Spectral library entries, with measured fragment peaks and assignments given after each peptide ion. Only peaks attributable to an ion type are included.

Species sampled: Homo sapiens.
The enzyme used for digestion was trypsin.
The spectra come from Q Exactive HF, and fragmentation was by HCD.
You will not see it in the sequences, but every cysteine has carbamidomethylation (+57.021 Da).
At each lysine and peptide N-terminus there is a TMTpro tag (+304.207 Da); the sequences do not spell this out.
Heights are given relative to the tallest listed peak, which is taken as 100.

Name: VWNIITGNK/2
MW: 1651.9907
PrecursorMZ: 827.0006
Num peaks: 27
159.092 2 Imm-W
228.134 2 internal-NI
301.130 11 internal-WN
305.215 41 whole tag
376.288 37 a1
404.283 100 b1
414.215 6 internal-WNI
451.320 32 y1
562.367 5 a2
565.364 13 y2
590.363 22 b2
622.385 40 y3
676.415 6 a3
704.406 58 b3
723.434 57 y4
789.497 16 a4
817.491 52 b4
836.518 36 y5
902.581 2 a5
930.575 30 b5
949.601 13 y6
1031.623 10 b6
1063.644 11 y7
1174.690 2 a8
1202.691 4 b8
1232.698 3 y8-NH3
1249.724 17 y8
ID confidence: 0.99

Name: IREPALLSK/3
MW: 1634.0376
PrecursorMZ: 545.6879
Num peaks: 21
287.704 27 b2++
305.215 61 whole tag
352.225 17 b3++
418.299 39 b1
436.271 18 b5++
451.320 62 y1
492.812 27 b6++
538.353 100 y2
549.355 12 b7++
557.373 15 b2-NH3
651.437 50 y3
686.417 64 b3-NH3
703.446 38 b3
764.521 15 y4
854.508 46 b5-NH3
932.615 26 y6
956.622 24 a6
967.592 18 b6-NH3
984.618 25 b6
1069.709 30 a7
1097.704 19 b7
ID confidence: 0.99

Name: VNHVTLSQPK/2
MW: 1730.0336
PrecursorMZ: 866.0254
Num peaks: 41
237.135 2 internal-HV
252.109 4 internal-NH
305.215 12 whole tag
351.178 4 internal-NHV
376.288 11 a1
404.283 29 b1
428.254 2 b5++
451.320 9 y1
452.225 2 internal-NHVT
490.332 2 a2
518.326 21 b2
519.310 2 b7-H2O++
548.373 100 y2
627.391 13 a3
655.386 46 b3
658.422 5 y3-H2O
659.406 9 y3-NH3
676.432 5 y3
726.460 10 a4
737.427 2 b4-NH3
754.454 31 b4
763.465 19 y4
837.491 6 b5-H2O
855.503 15 b5
857.021 5 prec-H2O++
857.516 11 prec-NH3++
876.549 8 y5
940.591 4 a6
950.577 7 b6-H2O
959.586 2 y6-H2O
960.576 2 y6-NH3
968.587 13 b6
977.597 22 y6
1037.609 9 b7-H2O
1055.620 8 b7
1076.666 7 y7
1155.685 3 a8
1165.667 12 b8-H2O
1183.677 18 b8
1213.725 5 y8
1327.767 5 y9
ID confidence: 0.99

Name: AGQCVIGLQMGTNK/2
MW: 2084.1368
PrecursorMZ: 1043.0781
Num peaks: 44
260.107 4 internal-CV
305.215 46 whole tag
348.257 21 a1
376.252 66 b1
433.273 21 b2
451.320 54 y1
533.338 13 a3
548.336 4 y2-NH3
561.332 39 b3
565.364 41 y2
666.411 23 y3
693.368 23 a4
721.363 78 b4
723.433 68 y4
792.437 35 a5
820.432 100 b5
836.467 4 y5-H2O
837.455 4 y5-NH3
854.474 53 y5
905.522 14 a6
933.516 83 b6
964.520 8 y6-H2O
965.506 22 y6-NH3
982.533 32 y6
990.538 55 b7
1034.072 7 prec-H2O++
1034.568 20 prec-NH3++
1075.630 11 a8
1095.617 13 y7
1103.622 38 b8
1134.626 8 y8-H2O
1135.621 13 y8-NH3
1152.638 70 y8
1203.691 4 a9
1231.681 32 b9
1248.705 5 y9-NH3
1265.724 26 y9
1362.721 12 b10
1364.800 7 y10
1419.740 5 b11
1524.822 7 y11
1634.839 5 b13
1635.831 8 b13 M+1
1709.908 8 y13
ID confidence: 0.99

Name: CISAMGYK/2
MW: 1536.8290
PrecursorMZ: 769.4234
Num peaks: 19
305.215 51 whole tag
451.321 100 y1
465.246 74 b1
550.336 14 a2
578.331 32 b2
614.385 21 y2
665.362 38 b3
671.407 60 y3
708.403 10 a4
718.389 9 b4-H2O
736.398 48 b4
802.441 17 y4
867.440 41 b5
873.479 13 y5
924.462 28 b6
960.517 36 y6
1059.529 13 a7
1073.601 18 y7
1087.526 16 b7
ID confidence: 0.99